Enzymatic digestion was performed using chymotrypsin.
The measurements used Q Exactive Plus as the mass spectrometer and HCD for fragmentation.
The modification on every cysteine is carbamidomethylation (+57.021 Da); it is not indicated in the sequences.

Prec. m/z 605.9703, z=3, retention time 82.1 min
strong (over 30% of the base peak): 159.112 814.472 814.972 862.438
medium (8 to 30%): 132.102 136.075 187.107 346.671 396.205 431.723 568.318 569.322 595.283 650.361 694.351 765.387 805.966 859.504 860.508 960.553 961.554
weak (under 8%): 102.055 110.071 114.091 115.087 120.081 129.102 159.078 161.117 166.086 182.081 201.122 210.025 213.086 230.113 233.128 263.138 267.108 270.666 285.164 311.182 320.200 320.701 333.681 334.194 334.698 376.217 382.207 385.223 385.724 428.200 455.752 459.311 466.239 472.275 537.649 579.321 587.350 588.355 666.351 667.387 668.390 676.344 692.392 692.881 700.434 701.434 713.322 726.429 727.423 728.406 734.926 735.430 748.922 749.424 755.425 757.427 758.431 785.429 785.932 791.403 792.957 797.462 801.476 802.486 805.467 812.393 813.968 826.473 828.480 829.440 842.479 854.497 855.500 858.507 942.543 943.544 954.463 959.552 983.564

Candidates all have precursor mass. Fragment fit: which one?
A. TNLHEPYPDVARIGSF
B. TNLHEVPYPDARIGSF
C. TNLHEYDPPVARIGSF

B. Ion types: b and y; matched: 8 for A, 12 for B and 8 for C.

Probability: 99%
Assigned peaks: y1+ +F (166.086); y5+ (579.321); y6+ +A (650.361); y7+ +D (765.387); y8+ +P (862.438); y8++ (431.723); b4+ (466.239); b5+ +E (595.283); b6+ +V (694.351); b7+ +P (791.403); b7++ (396.205); b8+ +Y (954.463); b6-H2O+ (676.344); a6+ (666.351); E immonium (102.055); H immonium (110.071); F immonium (120.081); Y immonium (136.075)
Apparently also in the isolation window: SVPGRGTVVTGTLERGIL [z=3] - y1+ (132.102); b2+ (187.107); y5+ (587.350); y6+ (700.434); y7+ (801.476); y8+ (858.507); y9+ (959.552)